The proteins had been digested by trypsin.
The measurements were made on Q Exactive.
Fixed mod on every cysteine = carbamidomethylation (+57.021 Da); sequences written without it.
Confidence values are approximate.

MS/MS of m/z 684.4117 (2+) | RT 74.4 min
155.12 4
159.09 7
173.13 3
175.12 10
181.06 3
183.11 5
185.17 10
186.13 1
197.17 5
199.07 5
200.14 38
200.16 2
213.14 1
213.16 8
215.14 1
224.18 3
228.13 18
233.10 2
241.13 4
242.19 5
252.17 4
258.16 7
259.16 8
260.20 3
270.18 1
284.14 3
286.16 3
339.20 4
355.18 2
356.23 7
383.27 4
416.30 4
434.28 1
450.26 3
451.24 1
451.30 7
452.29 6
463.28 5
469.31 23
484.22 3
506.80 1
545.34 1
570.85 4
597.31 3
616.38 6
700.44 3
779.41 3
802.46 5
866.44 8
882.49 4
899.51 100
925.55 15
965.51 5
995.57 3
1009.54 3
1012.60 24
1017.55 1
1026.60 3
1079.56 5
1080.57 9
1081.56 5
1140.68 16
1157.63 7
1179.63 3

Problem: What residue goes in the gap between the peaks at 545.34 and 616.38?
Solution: That is a gap of 71.04, so it matches alanine (A) (residue mass 71.04).

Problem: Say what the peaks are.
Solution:
175.12,y1
416.30,y3
545.34,y4
616.38,y5
802.46,y6
899.51,y7
450.26,y7^2
1012.60,y8
506.80,y8^2
1140.68,y9
570.85,y9^2
228.13,b2
356.23,b3
469.31,b4
882.49,y7-17
995.57,y8-17
339.20,b3-17
451.30,b4-18
452.29,b4-17
200.14,a2
242.19,internal IK
284.14,internal PW
355.18,internal PWA
484.22,internal PWAE
597.31,internal PWAEI
159.09,immonium W

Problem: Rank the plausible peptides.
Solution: NIKLPWAEIKR (0.99)

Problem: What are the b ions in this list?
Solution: b2, b3 and b4.